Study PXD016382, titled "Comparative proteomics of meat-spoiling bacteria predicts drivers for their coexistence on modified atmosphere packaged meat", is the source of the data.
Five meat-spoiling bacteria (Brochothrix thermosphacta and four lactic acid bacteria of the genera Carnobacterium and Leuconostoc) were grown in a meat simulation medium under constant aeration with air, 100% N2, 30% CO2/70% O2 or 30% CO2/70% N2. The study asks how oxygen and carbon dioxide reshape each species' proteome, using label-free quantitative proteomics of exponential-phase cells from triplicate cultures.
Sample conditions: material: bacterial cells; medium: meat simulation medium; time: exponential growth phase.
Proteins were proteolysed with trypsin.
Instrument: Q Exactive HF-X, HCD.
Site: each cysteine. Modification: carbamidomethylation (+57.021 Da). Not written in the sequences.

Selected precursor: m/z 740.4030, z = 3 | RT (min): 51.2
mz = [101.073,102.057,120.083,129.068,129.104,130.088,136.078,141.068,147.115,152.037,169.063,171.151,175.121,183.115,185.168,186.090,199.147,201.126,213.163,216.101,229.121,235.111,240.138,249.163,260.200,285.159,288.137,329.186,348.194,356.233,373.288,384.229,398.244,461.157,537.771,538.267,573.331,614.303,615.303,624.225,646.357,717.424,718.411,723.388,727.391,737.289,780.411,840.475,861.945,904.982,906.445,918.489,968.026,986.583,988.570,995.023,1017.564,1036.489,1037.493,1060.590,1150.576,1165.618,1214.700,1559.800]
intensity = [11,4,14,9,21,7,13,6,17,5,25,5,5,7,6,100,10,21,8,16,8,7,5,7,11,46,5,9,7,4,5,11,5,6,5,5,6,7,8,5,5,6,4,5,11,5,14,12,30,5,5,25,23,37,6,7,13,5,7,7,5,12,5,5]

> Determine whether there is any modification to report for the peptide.
No.

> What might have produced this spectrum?
GQVVLYSEEDIPKCEVLLK [confident, 99%]

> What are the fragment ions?
186.090,b2
285.159,b3
986.583,y8
861.945,y14^2
918.489,y15^2
169.063,b2-17
968.026,y16^2
201.126,internal-DI-28
129.104,y1-18
147.115,y1
780.411,y13^2
136.078,Y immonium
1017.564,y17^2
384.229,b4
727.391,internal-PKCEVL
260.200,y2
101.073,Q immonium
199.147,internal-VV
229.121,internal-DI
213.163,internal-VL
614.303,internal-PKCEV
130.088,y1-17
461.157,internal-SEED
185.168,internal-VL-28
1214.700,y10
373.288,y3
171.151,internal-VV-28
356.233,a4
102.057,E immonium

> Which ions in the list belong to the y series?
y1, y2, y3, y8, y10, y13, y14, y15, y16 and y17.

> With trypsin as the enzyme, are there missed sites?
The enzyme failed to cut after K13, giving a count of 1.

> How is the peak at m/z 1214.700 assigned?
m/z 1214.700 is identified as y10, representing the last 10 residues (DIPKCEVLLK), charge 1+.